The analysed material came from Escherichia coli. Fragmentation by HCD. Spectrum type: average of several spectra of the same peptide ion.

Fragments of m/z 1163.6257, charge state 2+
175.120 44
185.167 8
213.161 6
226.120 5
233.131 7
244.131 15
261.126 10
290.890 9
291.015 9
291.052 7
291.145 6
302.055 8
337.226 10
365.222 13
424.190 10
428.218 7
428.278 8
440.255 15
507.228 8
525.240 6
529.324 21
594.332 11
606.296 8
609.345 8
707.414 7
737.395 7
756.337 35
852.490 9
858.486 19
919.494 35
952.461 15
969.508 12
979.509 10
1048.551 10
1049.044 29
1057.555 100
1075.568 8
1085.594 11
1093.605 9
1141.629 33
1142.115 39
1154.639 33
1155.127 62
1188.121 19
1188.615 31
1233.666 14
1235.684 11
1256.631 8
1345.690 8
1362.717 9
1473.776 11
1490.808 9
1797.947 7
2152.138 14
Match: LVPYYTVKEFVESLETPRR
Match confidence: 99%
Modifications: none
Calculated mass: 2325.2369 Da
Backbone bonds with an ion: 9 of 18
Residues the ladder does not order: L1-V2, P3-T6, F10-E12, S13-E15, P17-R18
Peak identities: {"175.120": "y1", "185.167": "a2", "213.161": "b2", "233.131": "int(PY-CO)", "261.126": "int(PY)", "424.190": "int(PYY)", "428.278": "y3", "525.240": "int(PYYT)", "529.324": "y4", "737.395": "b6", "858.486": "y7", "969.508": "y8-H2O", "1048.551": "y17-H2O++", "1049.044": "y17-NH3++", "1057.555": "y17++", "1093.605": "b9", "1154.639": "p-H2O++", "1155.127": "p-NH3++", "1233.666": "y10", "1345.690": "y11-NH3", "1362.717": "y11", "1473.776": "y12-NH3", "1490.808": "y12", "1797.947": "b15", "2152.138": "b18"}